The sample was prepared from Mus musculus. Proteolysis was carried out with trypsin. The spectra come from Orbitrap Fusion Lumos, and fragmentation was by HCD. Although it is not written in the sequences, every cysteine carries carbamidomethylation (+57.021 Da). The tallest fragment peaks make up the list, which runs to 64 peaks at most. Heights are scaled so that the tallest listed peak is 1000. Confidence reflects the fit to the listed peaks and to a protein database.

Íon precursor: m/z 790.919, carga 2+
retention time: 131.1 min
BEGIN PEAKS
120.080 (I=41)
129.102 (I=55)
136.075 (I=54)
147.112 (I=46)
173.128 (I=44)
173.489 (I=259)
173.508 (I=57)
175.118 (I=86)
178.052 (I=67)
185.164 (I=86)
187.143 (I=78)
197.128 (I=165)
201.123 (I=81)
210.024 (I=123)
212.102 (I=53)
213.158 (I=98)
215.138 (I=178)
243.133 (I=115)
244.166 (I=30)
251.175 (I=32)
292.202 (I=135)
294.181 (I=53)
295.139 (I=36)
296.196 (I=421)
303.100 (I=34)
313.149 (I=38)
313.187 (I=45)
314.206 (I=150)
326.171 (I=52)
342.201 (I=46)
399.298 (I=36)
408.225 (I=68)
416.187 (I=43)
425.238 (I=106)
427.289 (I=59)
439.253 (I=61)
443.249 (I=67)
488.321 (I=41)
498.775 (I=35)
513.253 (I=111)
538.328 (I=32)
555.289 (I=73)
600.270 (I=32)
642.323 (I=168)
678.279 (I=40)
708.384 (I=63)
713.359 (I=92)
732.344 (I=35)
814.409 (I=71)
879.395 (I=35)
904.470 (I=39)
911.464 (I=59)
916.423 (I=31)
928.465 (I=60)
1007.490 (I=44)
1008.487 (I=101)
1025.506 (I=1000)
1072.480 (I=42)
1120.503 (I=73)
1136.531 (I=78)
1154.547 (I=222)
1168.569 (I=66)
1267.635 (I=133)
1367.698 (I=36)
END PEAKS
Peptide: LTVLEPNTASFNFK
Match confidence: near certain, 99%
Could also be: none found
Elemental formula: C73H113N17O22 | Calculated monoisotopic mass: 1579.8246 Da | Explained intensity: 71% | Backbone bonds with an ion: 12 of 13 | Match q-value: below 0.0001 | Measured neutral mass: 1579.823 Da | Residues whose order the peaks leave open: L1-T2
Fragment assignments: y(9) = 1025.506, b(3)-H2O = 296.196, y(10) = 1154.547, b(2) = 215.138, y(5) = 642.323, b(2)-H2O = 197.128, b(3) = 314.206, y(11) = 1267.635, internal LE = 243.133, y(9)^2 = 513.253, y(9)-NH3 = 1008.487, internal VL = 213.158, y(6) = 713.359, internal VL-CO = 185.164, internal TV = 201.123, y(10)-H2O = 1136.531, a(2) = 187.143, y(4) = 555.289, y(7) = 814.409, y(3) = 408.225, internal TVLE = 443.249, internal VLEP = 439.253, y(8) = 928.465, b(4) = 427.289, y(1)-H2O = 129.102, internal PN = 212.102, y(2) = 294.181, y(1) = 147.112, internal VLE = 342.201, internal TV-CO = 173.128, y(9)-H2O = 1007.490, imm(F) = 120.080, internal PNT = 313.149, internal PNT-H2O = 295.139, a(4) = 399.298, b(5)-H2O = 538.328